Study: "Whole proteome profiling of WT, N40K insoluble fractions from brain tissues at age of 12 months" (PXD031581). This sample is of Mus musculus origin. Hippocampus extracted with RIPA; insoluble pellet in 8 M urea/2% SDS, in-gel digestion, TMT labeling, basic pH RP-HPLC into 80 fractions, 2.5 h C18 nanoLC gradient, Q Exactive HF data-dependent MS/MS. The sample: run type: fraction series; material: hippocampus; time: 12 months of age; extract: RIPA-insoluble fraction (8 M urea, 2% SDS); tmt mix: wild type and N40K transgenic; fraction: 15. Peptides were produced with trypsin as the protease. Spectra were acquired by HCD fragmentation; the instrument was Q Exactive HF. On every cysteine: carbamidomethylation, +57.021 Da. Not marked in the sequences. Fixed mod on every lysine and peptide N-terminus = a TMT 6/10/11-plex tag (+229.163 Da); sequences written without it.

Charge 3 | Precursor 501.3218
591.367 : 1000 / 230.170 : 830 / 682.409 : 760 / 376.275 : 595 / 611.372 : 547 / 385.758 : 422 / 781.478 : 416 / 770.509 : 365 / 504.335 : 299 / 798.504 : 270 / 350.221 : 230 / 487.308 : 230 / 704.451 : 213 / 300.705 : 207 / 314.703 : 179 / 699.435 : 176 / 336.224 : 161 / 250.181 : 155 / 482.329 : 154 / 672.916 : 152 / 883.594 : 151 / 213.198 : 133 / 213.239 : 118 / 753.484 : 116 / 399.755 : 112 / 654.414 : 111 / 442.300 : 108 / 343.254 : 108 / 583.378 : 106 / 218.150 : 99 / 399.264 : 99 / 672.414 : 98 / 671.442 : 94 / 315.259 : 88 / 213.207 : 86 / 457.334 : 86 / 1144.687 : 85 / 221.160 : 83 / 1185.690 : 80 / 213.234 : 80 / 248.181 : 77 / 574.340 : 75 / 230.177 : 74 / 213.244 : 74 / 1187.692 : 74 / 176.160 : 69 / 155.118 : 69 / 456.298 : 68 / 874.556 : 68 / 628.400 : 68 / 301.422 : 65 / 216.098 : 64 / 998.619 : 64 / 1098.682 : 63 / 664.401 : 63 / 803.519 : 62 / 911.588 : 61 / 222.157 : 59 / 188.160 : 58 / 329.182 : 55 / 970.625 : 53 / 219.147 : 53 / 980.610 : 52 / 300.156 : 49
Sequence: IREAVISQK [0.99]
Molecular formula: C61[13C]8H122N16[15N]2O18; Share of listed intensity explained: 70%; Cleavages seen: 8 of 8; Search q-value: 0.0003; Neutral mass: 1500.944 Da; Stretches of unproven order: none
Matched peaks: 376.275 = y1, 504.335 = y2, 591.367 = y3, 704.451 = y4, 803.519 = y5, 874.556 = y6, 343.254 = b1, 250.181 = b2(2+), 628.400 = b3, 314.703 = b3(2+), 699.435 = b4, 350.221 = b4(2+), 798.504 = b5, 399.755 = b5(2+), 911.588 = b6, 456.298 = b6(2+), 998.619 = b7, 487.308 = y2-NH3, 574.340 = y3-NH3, 482.329 = b2-NH3, 611.372 = b3-NH3, 682.409 = b4-NH3, 781.478 = b5-NH3, 980.610 = b7-H2O, 315.259 = a1, 671.442 = a4, 770.509 = a5, 883.594 = a6, 970.625 = a7, 216.098 = internal-SQ, 300.156 = internal-EAV, 329.182 = internal-ISQ, 230.170 = cleaved tag